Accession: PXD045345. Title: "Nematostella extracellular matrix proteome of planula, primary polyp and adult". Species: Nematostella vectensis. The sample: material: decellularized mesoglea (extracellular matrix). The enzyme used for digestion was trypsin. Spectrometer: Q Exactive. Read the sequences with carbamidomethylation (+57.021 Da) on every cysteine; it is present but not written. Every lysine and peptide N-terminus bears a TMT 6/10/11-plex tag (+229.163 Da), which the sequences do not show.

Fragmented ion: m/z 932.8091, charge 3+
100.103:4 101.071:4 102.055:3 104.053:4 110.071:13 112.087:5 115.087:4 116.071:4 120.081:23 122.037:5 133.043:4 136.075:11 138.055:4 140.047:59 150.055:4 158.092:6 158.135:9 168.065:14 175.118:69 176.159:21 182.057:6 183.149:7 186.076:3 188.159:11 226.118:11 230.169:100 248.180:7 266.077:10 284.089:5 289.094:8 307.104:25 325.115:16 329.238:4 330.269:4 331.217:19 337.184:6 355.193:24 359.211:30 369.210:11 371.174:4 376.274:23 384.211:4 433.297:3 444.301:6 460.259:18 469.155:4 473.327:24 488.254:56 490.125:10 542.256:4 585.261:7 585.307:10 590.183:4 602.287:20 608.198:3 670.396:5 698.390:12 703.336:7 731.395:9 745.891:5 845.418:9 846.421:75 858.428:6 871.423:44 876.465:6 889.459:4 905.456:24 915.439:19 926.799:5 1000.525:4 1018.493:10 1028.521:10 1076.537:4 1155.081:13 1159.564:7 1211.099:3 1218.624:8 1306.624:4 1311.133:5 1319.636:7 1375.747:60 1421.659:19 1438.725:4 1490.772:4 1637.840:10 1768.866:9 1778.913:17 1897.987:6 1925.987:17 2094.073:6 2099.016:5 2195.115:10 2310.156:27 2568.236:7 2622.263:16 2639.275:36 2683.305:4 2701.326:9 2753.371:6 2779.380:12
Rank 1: EEPICGIMFDKFPATPQSDR
Confidence in the match: 99%
Modified residues: only the fixed ones; Chemical formula: C118[13C]8H196N28[15N]2O37S2; Theoretical neutral mass: 2795.4028 Da; Precursor error: +0.9 ppm; Explained intensity: 52%; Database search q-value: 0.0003; Organism: Nematostella vectensis
Assignments:
| m/z | ion |
|---|---|
| 101.07 | imm Q |
| 102.06 | imm E |
| 104.05 | imm M |
| 112.09 | imm R-NH3 |
| 120.08 | imm F |
| 133.04 | imm C(cam) |
| 158.09 | y1-NH3 |
| 175.12 | y1 |
| 226.12 | internal PQ |
| 230.17 | cleaved tag |
| 331.22 | a1 |
| 359.21 | b1 |
| 371.17 | internal PIC |
| 460.26 | a2 |
| 488.25 | b2 |
| 585.26 | y5-NH3 |
| 585.31 | b3 |
| 602.29 | y5 |
| 670.40 | a4 |
| 698.39 | b4 |
| 703.34 | y6 |
| 745.89 | y11^2 |
| 871.42 | y8 |
| 915.44 | b6 |
| 926.80 | prec-H2O^3 |
| 1000.53 | a7 |
| 1018.49 | y9 |
| 1028.52 | b7 |
| 1155.08 | y18^2 |
| 1159.56 | b8 |
| 1211.10 | y19-NH3^2 |
| 1306.62 | b9 |
| 1375.75 | y10 |
| 1421.66 | b10 |
| 1490.77 | y11 |
| 1637.84 | y12 |
| 1768.87 | y13 |
| 1778.91 | b11 |
| 1897.99 | a12 |
| 1925.99 | b12 |
| 2094.07 | b14 |
| 2099.02 | y16 |
| 2195.12 | b15 |